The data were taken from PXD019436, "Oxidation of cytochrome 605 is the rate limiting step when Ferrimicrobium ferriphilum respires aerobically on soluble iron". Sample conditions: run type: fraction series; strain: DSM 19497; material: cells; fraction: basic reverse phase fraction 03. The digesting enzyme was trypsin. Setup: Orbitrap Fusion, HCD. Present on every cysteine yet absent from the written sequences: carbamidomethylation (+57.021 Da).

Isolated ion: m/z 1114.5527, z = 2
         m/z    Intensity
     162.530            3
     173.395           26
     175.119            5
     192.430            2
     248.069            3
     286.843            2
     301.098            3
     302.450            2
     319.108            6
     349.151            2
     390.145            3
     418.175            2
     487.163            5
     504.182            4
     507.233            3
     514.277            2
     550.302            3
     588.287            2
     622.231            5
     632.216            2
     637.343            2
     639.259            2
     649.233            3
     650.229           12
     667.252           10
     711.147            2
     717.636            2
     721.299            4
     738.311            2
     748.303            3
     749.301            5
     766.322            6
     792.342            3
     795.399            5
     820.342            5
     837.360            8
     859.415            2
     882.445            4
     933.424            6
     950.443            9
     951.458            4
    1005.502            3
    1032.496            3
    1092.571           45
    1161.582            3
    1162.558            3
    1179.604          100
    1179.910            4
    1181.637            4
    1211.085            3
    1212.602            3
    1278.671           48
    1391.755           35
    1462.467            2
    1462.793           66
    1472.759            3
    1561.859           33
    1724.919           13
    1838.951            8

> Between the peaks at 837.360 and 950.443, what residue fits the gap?
Between the peaks lies a gap of 113.083, matching leucine or isoleucine (L/I), for which the residue mass is 113.084.

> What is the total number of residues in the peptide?
Number of residues: 21.

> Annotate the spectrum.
[(175.119, "y1 +R"), (550.302, "y4 +FID"), (795.399, "y7 +GTS"), (1092.571, "y10 +PLS"), (1179.604, "y11 +S"), (1278.671, "y12 +V"), (1391.755, "y13 +L"), (1462.793, "y14 +A"), (1561.859, "y15 +V"), (1724.919, "y16 +Y"), (1838.951, "y17 +N"), (248.069, "b2 +CS"), (319.108, "b3 +A"), (390.145, "b4 +A"), (504.182, "b5 +N"), (667.252, "b6 +Y"), (766.322, "b7 +V"), (837.360, "b8 +A"), (950.443, "b9 +L"), (1161.582, "y11-H2O"), (301.098, "b3-H2O"), (487.163, "b5-NH3"), (649.233, "b6-H2O"), (650.229, "b6-NH3"), (748.303, "b7-H2O"), (749.301, "b7-NH3"), (933.424, "b9-NH3"), (1032.496, "b10-NH3"), (639.259, "a6"), (349.151, "ANY internal")]

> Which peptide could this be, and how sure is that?
CSAANYVALVSPLSGTSFIDR
Chance of being right: 99%

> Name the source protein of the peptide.
Lipoprotein LpqB (FEAC_19450, A0A0D8FST7), residues 211 to 231.

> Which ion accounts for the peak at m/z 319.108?
Ion b3 is the peak at m/z 319.108: the first 3 residues (CSA), charge 1+.

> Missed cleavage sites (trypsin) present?
No site was missed.